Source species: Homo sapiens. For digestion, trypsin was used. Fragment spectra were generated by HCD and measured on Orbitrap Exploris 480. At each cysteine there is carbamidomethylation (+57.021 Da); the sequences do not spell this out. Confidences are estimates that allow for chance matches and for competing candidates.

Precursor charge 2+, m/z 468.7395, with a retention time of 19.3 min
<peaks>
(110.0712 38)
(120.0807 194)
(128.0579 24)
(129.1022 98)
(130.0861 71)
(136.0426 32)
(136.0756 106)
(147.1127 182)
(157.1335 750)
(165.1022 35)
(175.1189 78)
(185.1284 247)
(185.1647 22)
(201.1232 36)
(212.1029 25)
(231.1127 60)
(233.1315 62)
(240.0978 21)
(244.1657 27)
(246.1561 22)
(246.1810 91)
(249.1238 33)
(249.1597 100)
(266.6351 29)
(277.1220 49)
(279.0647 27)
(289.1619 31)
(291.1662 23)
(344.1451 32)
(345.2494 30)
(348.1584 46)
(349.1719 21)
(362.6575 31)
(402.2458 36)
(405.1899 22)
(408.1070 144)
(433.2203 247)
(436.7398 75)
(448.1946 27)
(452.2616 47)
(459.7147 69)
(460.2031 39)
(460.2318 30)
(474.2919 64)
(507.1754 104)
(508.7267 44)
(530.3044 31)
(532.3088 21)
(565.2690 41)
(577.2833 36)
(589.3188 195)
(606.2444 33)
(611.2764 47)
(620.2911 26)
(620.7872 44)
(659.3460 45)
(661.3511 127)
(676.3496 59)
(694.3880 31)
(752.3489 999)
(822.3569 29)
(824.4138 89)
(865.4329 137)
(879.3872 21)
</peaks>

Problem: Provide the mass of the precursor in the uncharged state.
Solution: Mass (neutral) 935.464 Da, computed as (m/z − 1.00728) × 2.

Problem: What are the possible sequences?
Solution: ALM(+31.99)DEVVK
Posterior probability: 0.90

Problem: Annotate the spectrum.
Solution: y1-H2O 129.1022, y1-NH3 130.0861, y1 147.1127, a2 157.1335, b2 185.1284, y2 246.1810, internal-LM(+31.99) 277.1220, internal-M(+31.99)D 279.0647, internal-DEV 344.1451, y3 345.2494, b3 348.1584, internal-M(+31.99)DE 408.1070, y7 2+ 433.2203, y4 474.2919, internal-M(+31.99)DEV 507.1754, y5 589.3188, y6 752.3489, y7 865.4329